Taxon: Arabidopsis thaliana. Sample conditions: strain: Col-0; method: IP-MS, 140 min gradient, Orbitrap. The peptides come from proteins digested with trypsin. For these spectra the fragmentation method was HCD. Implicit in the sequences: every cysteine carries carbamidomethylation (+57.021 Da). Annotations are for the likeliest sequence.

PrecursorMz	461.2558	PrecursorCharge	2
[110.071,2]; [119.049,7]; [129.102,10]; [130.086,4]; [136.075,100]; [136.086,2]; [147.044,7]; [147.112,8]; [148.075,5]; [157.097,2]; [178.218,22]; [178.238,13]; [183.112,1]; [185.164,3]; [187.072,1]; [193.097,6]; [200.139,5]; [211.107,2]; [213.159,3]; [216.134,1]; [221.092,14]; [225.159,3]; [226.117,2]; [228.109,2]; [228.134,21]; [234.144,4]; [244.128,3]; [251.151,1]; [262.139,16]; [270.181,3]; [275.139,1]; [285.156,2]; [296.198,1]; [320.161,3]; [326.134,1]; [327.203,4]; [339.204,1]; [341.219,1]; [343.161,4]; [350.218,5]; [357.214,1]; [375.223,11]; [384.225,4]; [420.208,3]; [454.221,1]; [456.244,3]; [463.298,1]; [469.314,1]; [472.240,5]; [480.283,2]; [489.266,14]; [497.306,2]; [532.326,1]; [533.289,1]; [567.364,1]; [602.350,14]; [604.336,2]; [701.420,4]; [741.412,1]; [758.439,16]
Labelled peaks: 129.102 (y1-H2O), 130.086 (y1-NH3), 136.075 (imm. Y), 147.112 (y1), 157.097 (int(GV)), 185.164 (int(VI-CO)), 193.097 (a2), 200.139 (int(IN-CO)), 213.159 (int(VI)), 221.092 (b2), 228.134 (int(IN)), 244.128 (y2-H2O), 262.139 (y2), 270.181 (int(GVI)), 320.161 (b3), 327.203 (int(VIN)), 341.219 (int(INL)), 343.161 (int(NLD)), 357.214 (y3-H2O), 375.223 (y3), 384.225 (int(GVIN)), 456.244 (int(INLD)), 472.240 (y4-NH3), 489.266 (y4), 602.350 (y5), 701.420 (y6), 741.412 (y7-NH3), 758.439 (y7)
Proposed peptide: YGVINLDK (99%)
Modifications: none | Explained intensity: 74% | Bonds covered: 7 of 7 | Order taken from the database: none